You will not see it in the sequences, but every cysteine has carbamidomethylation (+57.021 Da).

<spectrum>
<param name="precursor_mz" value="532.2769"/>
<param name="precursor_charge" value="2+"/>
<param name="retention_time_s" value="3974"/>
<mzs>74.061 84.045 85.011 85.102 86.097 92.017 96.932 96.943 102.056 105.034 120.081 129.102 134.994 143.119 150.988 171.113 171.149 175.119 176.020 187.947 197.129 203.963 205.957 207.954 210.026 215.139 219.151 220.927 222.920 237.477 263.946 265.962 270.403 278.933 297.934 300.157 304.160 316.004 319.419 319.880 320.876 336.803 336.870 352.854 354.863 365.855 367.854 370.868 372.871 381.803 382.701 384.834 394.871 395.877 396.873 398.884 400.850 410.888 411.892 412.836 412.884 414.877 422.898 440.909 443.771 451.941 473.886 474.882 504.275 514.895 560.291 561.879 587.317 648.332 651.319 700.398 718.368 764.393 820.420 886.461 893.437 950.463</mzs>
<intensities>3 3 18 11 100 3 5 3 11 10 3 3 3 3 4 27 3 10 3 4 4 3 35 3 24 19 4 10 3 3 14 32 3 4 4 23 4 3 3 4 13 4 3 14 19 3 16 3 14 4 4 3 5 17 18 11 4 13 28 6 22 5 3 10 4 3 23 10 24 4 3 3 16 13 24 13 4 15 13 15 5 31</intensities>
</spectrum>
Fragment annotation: 175.119 -> y1 +R, 304.160 -> y2 +E, 504.275 -> y4 +SI, 651.319 -> y5 +M[Oxidation], 764.393 -> y6 +I, 382.701 -> y6(2+), 893.437 -> y7 +E, 950.463 -> y8 +G, 171.113 -> b2 +IG, 300.157 -> b3 +E, 587.317 -> y5-CH4SO, 700.398 -> y6-CH4SO, 886.461 -> y8-CH4SO, 143.119 -> a2, 84.045 -> E-H2O immonium, 86.097 -> L/I immonium, 102.056 -> E immonium
Call: IGEIM[Oxidation]SIER 0.99
Mods: oxidation on M5
Calculated monoisotopic mass: 1062.5379 Da
Error: +1.2 ppm
Intensity explained: 36%
Protein match: 40S ribosomal protein S4 (Tc00.1047053509683.117, Q4D5P4)
Protein positions: 189-197
Precursor neutral mass: 1062.539 Da
Order not shown by the fragments: S6-I7

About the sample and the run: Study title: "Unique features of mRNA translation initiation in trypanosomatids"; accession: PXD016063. The study covers Leishmania tarentolae and Trypanosoma cruzi strain CL Brener. Digest: trypsin. The instrument used was Q Exactive.